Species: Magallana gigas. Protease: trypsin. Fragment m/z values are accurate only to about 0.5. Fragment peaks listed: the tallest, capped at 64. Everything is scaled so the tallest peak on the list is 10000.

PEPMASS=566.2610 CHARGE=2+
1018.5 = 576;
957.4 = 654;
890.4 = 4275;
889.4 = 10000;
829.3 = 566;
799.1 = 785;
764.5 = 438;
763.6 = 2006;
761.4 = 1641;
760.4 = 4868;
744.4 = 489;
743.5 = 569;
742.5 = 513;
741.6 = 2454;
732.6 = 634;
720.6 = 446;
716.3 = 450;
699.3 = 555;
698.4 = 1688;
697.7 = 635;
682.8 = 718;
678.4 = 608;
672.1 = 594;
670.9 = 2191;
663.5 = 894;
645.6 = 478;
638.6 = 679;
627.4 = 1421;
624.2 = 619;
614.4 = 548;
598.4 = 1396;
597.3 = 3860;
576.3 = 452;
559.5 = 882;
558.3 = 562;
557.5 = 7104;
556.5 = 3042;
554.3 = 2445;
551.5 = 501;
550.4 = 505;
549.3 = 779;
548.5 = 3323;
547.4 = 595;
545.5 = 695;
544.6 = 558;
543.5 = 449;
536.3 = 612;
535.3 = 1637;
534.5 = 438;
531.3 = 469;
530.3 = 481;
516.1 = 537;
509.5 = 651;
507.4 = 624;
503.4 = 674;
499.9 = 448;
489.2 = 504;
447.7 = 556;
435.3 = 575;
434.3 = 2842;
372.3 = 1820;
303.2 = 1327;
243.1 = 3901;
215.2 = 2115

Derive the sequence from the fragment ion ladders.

The precursor's neutral mass is 1130.507 Da, given m/z 566.2610 and charge 2+.

In the y series, reading runs from the C-terminus and begins at water plus a proton (19.018):
y2 303.2: +284.2 = a gap that fits F + H, or H + M(+15.99), or K/Q + R (order open)
y3 434.3: +131.1 = M
y4 597.3: +163.0 = Y
y5 760.4: +163.1 = Y
y6 889.4: +129.0 = E
y7 1018.5: +129.1 = E
The gap from the last y ion to the whole peptide (MH+) is 113.0, which corresponds to L/I

b ladder as read from the N-terminus, with a proton (1.007) as the base:
b2 243.1: +242.1 = a gap that fits E + L/I, or K/Q + N (order open)
b3 372.3: +129.2 = E
b4 535.3: +163.0 = Y
b5 698.4: +163.1 = Y
b6 829.3: +130.9 = M
b7 957.4: +128.1 = K/Q
From the final b ion to the full peptide (MH+, water subtracted): 156.1 = R

Peptide: LEEYYMQR | calculated mass: 1130.507 Da. The steps do not tell L from I or K from Q, so the letters chosen there are not shown by the ladders.

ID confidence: 99%
Matched peaks:
- a2, 215.2
- b2, 243.1
- y2, 303.2
- b3, 372.3
- y3, 434.3
- y3 isotope, 435.3
- b4, 535.3
- b4 isotope, 536.3
- parent-H2O++, 557.5
- y4, 597.3
- y4 isotope, 598.4
- b5, 698.4
- b5 isotope, 699.3
- y5, 760.4
- y5 isotope, 761.4
- b6, 829.3
- y6, 889.4
- y6 isotope, 890.4
- b7, 957.4
- y7, 1018.5